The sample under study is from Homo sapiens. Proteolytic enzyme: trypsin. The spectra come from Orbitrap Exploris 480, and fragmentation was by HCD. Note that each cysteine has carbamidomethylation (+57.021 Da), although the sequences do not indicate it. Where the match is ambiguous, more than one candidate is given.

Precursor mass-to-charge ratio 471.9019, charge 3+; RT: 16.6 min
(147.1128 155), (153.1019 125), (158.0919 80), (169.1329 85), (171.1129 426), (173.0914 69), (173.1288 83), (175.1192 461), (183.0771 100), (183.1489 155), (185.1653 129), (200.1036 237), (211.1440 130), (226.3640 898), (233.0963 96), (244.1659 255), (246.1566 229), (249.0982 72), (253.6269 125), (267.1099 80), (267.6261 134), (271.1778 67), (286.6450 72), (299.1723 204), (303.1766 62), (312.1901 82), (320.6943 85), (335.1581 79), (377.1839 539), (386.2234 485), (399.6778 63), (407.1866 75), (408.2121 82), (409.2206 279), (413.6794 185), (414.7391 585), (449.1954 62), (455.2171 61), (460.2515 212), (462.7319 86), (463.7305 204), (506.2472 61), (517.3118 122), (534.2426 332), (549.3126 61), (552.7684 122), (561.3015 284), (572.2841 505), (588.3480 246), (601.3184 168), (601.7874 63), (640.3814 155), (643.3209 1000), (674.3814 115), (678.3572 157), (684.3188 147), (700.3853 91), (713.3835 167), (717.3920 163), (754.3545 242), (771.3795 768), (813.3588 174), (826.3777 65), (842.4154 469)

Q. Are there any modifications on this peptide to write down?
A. Yes (cyclisation to pyroglutamate on the N-terminus).

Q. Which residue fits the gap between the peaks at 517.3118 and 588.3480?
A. It works out to 71.0362, which fits alanine (A) (residue mass 71.0371).

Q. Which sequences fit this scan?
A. {"(-17.03)-QREHYEATIQR": "very strong"}

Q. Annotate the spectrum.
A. 175.1192 = y1 | 303.1766 = y2 | 517.3118 = y4 | 588.3480 = y5 | 717.3920 = y6 | 534.2426 = b4 | 267.6261 = b4 2+ | 413.6794 = b6 2+ | 449.1954 = b7 2+ | 158.0919 = y1-NH3 | 643.3209 = y10-NH3 2+ | 506.2472 = a4

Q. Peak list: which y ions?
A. y1, y2, y4, y5 and y6.